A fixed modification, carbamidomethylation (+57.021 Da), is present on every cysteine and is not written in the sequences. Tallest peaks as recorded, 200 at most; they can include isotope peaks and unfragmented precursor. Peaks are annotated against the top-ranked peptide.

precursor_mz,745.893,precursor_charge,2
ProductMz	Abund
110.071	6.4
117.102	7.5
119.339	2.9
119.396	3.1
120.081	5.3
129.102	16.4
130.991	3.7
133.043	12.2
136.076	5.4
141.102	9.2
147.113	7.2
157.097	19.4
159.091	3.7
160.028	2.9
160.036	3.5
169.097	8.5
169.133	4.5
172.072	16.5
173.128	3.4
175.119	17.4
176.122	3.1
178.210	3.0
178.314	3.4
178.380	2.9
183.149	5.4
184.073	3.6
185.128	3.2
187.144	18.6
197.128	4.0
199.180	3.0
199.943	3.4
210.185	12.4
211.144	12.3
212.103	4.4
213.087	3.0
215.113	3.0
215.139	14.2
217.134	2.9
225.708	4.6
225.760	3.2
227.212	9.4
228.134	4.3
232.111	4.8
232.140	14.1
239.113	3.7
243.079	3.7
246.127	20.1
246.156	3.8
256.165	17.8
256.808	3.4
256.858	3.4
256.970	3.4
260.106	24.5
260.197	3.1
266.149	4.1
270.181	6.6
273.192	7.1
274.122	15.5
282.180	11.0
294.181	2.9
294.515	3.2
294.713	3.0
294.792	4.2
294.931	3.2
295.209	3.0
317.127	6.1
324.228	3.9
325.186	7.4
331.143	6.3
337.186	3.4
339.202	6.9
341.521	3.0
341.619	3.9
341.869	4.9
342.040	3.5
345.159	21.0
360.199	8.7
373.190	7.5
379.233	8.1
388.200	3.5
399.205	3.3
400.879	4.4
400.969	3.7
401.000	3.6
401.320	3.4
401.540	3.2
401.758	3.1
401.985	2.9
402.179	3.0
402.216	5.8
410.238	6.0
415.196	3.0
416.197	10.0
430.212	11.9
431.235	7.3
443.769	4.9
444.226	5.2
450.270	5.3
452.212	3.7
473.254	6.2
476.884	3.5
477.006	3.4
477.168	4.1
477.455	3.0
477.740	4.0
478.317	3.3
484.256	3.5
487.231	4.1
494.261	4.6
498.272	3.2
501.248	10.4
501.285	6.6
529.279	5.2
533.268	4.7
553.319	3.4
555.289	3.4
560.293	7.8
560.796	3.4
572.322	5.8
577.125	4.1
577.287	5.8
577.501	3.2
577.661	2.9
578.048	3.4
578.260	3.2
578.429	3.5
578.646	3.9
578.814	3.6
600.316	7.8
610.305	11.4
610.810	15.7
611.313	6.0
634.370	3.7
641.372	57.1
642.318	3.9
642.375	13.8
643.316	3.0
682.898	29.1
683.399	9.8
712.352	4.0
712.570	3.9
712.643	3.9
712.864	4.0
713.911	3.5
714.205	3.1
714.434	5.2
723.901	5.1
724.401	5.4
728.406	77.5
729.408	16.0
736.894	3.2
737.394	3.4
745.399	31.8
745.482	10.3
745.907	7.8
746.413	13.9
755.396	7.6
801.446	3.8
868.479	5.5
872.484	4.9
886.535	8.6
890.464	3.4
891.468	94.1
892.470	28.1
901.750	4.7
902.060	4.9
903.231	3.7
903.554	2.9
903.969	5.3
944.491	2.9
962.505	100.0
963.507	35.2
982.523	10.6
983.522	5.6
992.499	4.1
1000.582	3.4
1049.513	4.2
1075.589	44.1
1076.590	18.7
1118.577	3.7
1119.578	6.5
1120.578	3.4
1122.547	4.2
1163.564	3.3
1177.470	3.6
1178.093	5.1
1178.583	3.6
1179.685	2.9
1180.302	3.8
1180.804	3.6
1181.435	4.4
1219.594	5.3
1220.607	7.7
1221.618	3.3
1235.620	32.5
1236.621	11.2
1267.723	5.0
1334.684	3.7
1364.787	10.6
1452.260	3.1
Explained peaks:
y1 +R: 175.119
y2 +G: 232.140
y3 +Q: 360.199
y4 +A: 431.235
y6 +PL: 641.372
y7 +S: 728.406
y8 +Y: 891.468
y9 +A: 962.505
y10 +L: 1075.589
y11 +C: 1235.620
y12 +V: 1334.684
b2 +GV: 157.097
b3 +V: 256.165
b4 +C: 416.197
b5 +L: 529.279
b6 +A: 600.316
y2-NH3: 215.113
y9-H2O: 944.491
a2: 129.102
a4: 388.200
a5: 501.285
a6: 572.322
prec-H2O(2+): 736.894
internal PL-CO: 183.149
internal LA: 185.128
internal PL: 211.144
internal VC-CO: 232.111
internal CL-CO: 246.127
internal VC: 260.106
internal CL: 274.122
internal PLA: 282.180
internal CLA: 345.159
internal VCL: 373.190
internal PLAQ: 410.238
internal VCLA: 444.226
imm C(cam): 133.043
imm Y: 136.076
y1 iso1: 176.122
y6 iso1: 642.375
y7 iso1: 729.408
prec-H2O(2+) iso1: 737.394
y8 iso1: 892.470
y9 iso1: 963.507
y10 iso1: 1076.590
y11 iso1: 1236.621
Top hit: GVVCLAYSPLAQGR, firm
Modified residues: only the fixed ones
Chemical formula: C65H107N19O19S
Calculated monoisotopic mass: 1489.7711 Da
Cleavages seen: 11 of 13
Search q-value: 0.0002
Protein's organism: Phaffia rhodozyma

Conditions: Organism: Phaffia rhodozyma. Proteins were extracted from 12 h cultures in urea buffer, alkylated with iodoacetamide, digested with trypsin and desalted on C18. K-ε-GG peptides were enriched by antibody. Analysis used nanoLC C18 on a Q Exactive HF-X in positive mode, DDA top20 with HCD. The sample: strain: CBS 6938; material: cells; time: 12 h culture; extract: K-ε-GG ubiquitin remnant peptide enrichment. Peptides were generated by digestion with trypsin. These are HCD spectra acquired on Q Exactive HF-X.